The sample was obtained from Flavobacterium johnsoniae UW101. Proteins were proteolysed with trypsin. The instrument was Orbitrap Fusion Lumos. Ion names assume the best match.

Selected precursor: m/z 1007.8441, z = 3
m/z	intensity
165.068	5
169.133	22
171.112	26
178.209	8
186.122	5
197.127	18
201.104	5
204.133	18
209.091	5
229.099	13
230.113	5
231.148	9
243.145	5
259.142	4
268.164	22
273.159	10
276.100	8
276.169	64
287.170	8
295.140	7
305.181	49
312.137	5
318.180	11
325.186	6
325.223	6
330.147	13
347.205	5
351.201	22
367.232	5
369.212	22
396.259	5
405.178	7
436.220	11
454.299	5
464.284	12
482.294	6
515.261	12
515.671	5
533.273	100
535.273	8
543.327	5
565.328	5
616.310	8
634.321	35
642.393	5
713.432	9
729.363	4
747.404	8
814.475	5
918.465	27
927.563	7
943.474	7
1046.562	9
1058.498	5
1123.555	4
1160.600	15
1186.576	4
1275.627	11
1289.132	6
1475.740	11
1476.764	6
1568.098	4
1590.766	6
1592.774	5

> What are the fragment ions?
204.133 [y2 +GK], 305.181 [y3 +T], 436.220 [y4 +M], 533.273 [y5 +P], 634.321 [y6 +T], 747.404 [y7 +I], 918.465 [y9 +GN], 1046.562 [y10 +K], 1160.600 [y11 +N], 1275.627 [y12 +D], 1475.740 [y14 +SL], 1590.766 [y15 +D], 171.112 [b2 +VA], 318.180 [b3 +F], 543.327 [b5 +KP], 642.393 [b6 +V], 713.432 [b7 +A], 814.475 [b8 +T], 927.563 [b9 +I], 464.284 [b9²⁺], 186.122 [y2-H2O], 287.170 [y3-H2O], 515.261 [y5-H2O], 616.310 [y6-H2O], 169.133 [internal PV-CO], 197.127 [internal PV], 201.104 [internal PM-CO], 229.099 [internal PM], 230.113 [internal QT], 243.145 [internal NK], 268.164 [internal PVA], 276.100 [internal M[+15.9949]Q], 276.169 [internal FK], 312.137 [internal TPM-H2O], 325.223 [internal KPV], 330.147 [internal TPM], 347.205 [internal AFK], 369.212 [internal PVAT], 396.259 [internal KPVA], 482.294 [internal PVATI]

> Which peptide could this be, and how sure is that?
VAFKPVATIM[+15.9949]QTQDSLDNKGNITPMTGK
Match probability: 0.99
Alternative assignments: n/a

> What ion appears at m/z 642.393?
The ion observed at m/z 642.393 is b6. It represents the first 6 residues (VAFKPV), charge 1+.

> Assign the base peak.
m/z 533.273, ion y5, the last 5 residues (PMTGK), charge 1+.

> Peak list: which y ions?
y2, y3, y4, y5, y6, y7, y9, y10, y11, y12, y14 and y15.